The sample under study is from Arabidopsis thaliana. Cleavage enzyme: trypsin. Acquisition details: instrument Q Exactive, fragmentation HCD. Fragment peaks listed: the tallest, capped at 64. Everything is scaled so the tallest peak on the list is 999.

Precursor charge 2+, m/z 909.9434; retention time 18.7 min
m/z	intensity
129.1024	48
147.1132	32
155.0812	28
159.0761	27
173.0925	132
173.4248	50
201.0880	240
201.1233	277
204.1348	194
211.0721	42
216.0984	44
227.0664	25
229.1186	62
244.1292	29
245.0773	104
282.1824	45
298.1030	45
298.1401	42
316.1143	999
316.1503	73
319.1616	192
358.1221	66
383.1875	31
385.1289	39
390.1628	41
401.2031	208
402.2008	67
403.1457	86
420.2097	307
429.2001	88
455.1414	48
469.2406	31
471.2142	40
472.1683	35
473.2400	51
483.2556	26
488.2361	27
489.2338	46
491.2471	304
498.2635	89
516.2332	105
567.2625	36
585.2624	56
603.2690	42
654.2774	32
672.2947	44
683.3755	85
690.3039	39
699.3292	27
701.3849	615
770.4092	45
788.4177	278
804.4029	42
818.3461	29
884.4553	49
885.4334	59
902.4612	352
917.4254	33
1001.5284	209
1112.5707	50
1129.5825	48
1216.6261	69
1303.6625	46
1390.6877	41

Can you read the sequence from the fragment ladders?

From precursor m/z 909.9434 and charge 2+, the neutral mass comes to 1817.872 Da.

Series: y; read from: C-terminus; start: water plus a proton (19.018):
y1 147.1132: +128.0954 = K
y2 204.1348: +57.0216 = G
y3 319.1616: +115.0268 = D
y4 420.2097: +101.0481 = T
y5 491.2471: +71.0374 = A
y7 701.3849: +210.1378 = a gap, perhaps L/I + P
y8 788.4177: +87.0328 = S
y9 902.4612: +114.0435 = N
y10 1001.5284: +99.0672 = V
y11 1129.5825: +128.0541 = Q
y12 1216.6261: +87.0436 = S
y13 1303.6625: +87.0364 = S
y14 1390.6877: +87.0252 = S
What remains between the final y ion and the whole peptide (MH+)? 428.19 = an unassigned stretch

We read the b series from the N-terminus, starting from a proton (1.007):
b2 201.0880: +200.0807 = a gap, perhaps A + E
b3 316.1143: +115.0263 = D
b4 429.2001: +113.0858 = L/I
b5 516.2332: +87.0331 = S
b6 603.2690: +87.0358 = S
b7 690.3039: +87.0349 = S
b8 818.3461: +128.0422 = Q
b9 917.4254: +99.0793 = V

Together the steps give [200.0807 Da]DLSSSQVNS[210.1378 Da]ATDGK, with each open stretch written as its mass. Each L may be isoleucine.

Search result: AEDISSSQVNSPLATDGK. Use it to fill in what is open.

200.0807 = AE (calculated 200.080)
210.1378 = PL (calculated 210.137)
The peptide's calculated mass is 1817.864 Da.

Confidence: 99%
Assigned peaks:
129.1024 → y1-H2O
147.1132 → y1
173.0925 → a2
201.0880 → b2
201.1233 → int(IS)
204.1348 → y2
216.0984 → int(SQ)
227.0664 → int(ED-H2O)
229.1186 → int(DI)
245.0773 → int(ED)
282.1824 → int(PLA)
298.1030 → b3-H2O
298.1401 → int(DIS-H2O)
316.1143 → b3
316.1503 → int(DIS)
319.1616 → y3
390.1628 → int(SSSQ)
401.2031 → a4
402.2008 → y4-H2O
420.2097 → y4
429.2001 → b4
473.2400 → y5-H2O
488.2361 → a5
491.2471 → y5
516.2332 → b5
603.2690 → b6
683.3755 → y7-H2O
690.3039 → b7
701.3849 → y7
770.4092 → y8-H2O
788.4177 → y8
818.3461 → b8
884.4553 → y9-H2O
885.4334 → y9-NH3
902.4612 → y9
917.4254 → b9
1001.5284 → y10
1112.5707 → y11-NH3
1129.5825 → y11
1216.6261 → y12
1303.6625 → y13
1390.6877 → y14